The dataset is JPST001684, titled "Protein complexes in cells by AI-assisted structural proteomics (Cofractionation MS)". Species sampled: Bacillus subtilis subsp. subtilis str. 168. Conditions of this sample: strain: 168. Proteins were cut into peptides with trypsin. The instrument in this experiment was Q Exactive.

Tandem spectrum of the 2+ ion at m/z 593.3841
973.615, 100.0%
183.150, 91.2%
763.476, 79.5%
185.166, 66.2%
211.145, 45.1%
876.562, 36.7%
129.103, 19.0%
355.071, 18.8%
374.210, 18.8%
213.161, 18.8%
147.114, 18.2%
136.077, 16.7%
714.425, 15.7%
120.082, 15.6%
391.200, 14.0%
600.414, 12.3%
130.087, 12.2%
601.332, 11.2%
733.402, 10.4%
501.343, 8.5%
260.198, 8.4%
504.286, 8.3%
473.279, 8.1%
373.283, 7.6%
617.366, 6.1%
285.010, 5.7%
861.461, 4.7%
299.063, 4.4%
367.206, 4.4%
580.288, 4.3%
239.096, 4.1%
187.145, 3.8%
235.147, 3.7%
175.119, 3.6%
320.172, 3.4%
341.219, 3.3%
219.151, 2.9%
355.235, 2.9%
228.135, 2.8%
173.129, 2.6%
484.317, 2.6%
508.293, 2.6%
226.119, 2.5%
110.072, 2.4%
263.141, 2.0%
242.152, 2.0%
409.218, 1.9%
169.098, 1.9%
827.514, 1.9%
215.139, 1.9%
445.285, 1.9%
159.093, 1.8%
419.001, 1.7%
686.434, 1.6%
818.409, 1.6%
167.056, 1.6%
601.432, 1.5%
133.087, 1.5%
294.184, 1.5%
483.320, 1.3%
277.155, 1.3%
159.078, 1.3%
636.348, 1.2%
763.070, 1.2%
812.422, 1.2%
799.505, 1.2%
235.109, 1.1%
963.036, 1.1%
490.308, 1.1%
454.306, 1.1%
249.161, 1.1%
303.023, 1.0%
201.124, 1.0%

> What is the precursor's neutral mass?
1184.754 Da, which is the difference m/z − 1.00728 multiplied by 2.

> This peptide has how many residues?
The peptide has 10 residues.

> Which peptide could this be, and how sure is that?
1) LVPLYVQLLK - 99%

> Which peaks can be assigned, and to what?
147.114: y1
260.198: y2
373.283: y3
501.343: y4
600.414: y5
763.476: y6
876.562: y7
973.615: y8
213.161: b2
129.103: y1-H2O
130.087: y1-NH3
484.317: y4-NH3
185.166: a2
183.150: internal PL-CO
211.145: internal PL
228.135: internal VQ
235.147: internal YV-CO
242.152: internal QL
249.161: internal LY-CO
263.141: internal YV
277.155: internal LY
341.219: internal VQL
355.235: internal QLL
374.210: internal PLY
391.200: internal YVQ
454.306: internal VQLL
473.279: internal VPLY
504.286: internal LYVQ
714.425: internal PLYVQL
136.077: imm. Y

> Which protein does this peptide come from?
5-methyltetrahydropteroyltriglutamate--homocysteine methyltransferase (metE, P80877), residues 182 to 191.